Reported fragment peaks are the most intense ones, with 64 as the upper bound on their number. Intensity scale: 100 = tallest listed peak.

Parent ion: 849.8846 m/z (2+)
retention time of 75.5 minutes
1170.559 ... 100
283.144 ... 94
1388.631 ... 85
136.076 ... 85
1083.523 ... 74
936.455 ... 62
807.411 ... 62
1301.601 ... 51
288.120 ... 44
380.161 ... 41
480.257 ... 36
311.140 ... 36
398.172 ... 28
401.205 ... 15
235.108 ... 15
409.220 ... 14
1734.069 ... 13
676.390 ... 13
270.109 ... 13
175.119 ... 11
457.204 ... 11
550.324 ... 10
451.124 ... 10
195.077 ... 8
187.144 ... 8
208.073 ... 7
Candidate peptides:
  YFSMSFENNVASFR - almost certain, 99%
Modifications: none; Calculated monoisotopic mass: 1697.7508 Da; Protein's organism: Mus musculus; Precursor neutral mass: 1697.755 Da; Order taken from the database: Y1-F2, N8-V10, S12-F13
Peak assignments: imm Y 136.076, y1 175.119, int FS 235.108, a2 283.144, b2 311.140, b3-H2O 380.161, b3 398.172, y3 409.220, int ENNV 457.204, y4 480.257, y7 807.411, y8 936.455, y9 1083.523, y10 1170.559, y11 1301.601, y12 1388.631

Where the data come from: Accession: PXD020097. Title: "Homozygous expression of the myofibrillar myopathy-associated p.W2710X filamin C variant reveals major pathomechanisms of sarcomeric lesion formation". Material from Mus musculus was analysed. The study examines homozygous knock-in mice carrying the myofibrillar myopathy-associated filamin C p.W2711X truncation to uncover mechanisms of sarcomeric lesion formation. Type I and type II fibers were laser-microdissected from soleus muscle of homozygous and wild-type mice and compared by label-free spectral-counting proteomics. Sample details: material: soleus muscle fiber sarcoplasm, laser-microdissected; extract: tryptic digest. The proteins had been digested by trypsin. Acquired on Q Exactive.